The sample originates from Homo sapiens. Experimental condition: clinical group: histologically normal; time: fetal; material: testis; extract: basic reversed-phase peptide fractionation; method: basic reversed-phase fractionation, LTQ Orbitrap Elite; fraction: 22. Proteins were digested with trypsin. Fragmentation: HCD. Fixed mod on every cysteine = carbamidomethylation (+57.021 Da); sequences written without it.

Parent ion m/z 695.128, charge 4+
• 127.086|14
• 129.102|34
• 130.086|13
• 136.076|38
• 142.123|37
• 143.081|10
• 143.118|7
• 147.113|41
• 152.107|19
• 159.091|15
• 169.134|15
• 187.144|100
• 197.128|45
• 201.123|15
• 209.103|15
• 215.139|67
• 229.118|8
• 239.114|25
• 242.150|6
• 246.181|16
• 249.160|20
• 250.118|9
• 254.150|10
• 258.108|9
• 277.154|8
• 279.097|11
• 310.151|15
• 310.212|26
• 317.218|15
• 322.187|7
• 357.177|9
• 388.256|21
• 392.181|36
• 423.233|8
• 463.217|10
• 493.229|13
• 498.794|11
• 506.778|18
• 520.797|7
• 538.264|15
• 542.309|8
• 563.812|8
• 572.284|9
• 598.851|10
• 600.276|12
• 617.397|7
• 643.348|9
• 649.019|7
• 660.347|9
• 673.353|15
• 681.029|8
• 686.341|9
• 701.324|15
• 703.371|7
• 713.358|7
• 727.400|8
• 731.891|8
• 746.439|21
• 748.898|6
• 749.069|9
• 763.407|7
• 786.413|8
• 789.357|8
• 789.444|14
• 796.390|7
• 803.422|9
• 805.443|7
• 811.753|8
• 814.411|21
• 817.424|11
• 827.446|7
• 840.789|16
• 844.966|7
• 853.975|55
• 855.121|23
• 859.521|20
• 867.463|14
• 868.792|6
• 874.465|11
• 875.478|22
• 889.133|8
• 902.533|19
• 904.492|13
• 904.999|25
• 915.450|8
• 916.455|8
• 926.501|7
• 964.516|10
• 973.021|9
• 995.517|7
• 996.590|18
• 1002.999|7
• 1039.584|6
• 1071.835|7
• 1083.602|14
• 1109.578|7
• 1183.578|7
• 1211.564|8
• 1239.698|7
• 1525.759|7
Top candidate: (+43.01)-LTLYDIAHTPGVAADLSHIETKAAVK (near certain, 99%)
Calculated mass: 2776.4759 Da
Share of listed intensity explained: 39%
Backbone bonds with an ion: 17 of 25
From protein: Malate dehydrogenase, mitochondrial (MDH2, P40926)
Precursor neutral mass: 2776.483 Da
Residues the ladder does not order: L3-A7, G11-V12, A13-D15, T21-K22
Ion assignments: 129.10: a(1) | 130.09: y(1)-NH3 | 136.08: imm(Y) | 147.11: y(1) | 242.15: internal-VAA | 246.18: y(2) | 254.15: internal-PGV | 258.11: internal-AAD | 310.15: internal-AHT | 317.22: y(3) | 322.19: internal-IAH | 357.18: internal-VAAD | 388.26: y(4) | 392.18: internal-LYD | 423.23: internal-IAHT | 463.22: internal-YDIA | 493.23: internal-TLYD | 498.79: y(9)++ | 542.31: y(10)++ | 598.85: y(11)++ | 617.40: y(6) | 649.02: y(19)+++ | 727.40: y(14)++ | 746.44: y(7) | 805.44: y(16)++ | 840.79: y(24)+++ | 844.97: y(17)-H2O++ | 853.98: y(17)++ | 859.52: y(8) | 874.47: y(25)+++ | 904.49: y(18)++ | 905.00: y(18)++ isotope | 926.50: p+++ | 964.52: y(19)-NH3++ | 973.02: y(19)++ | 996.59: y(9) | 1083.60: y(10)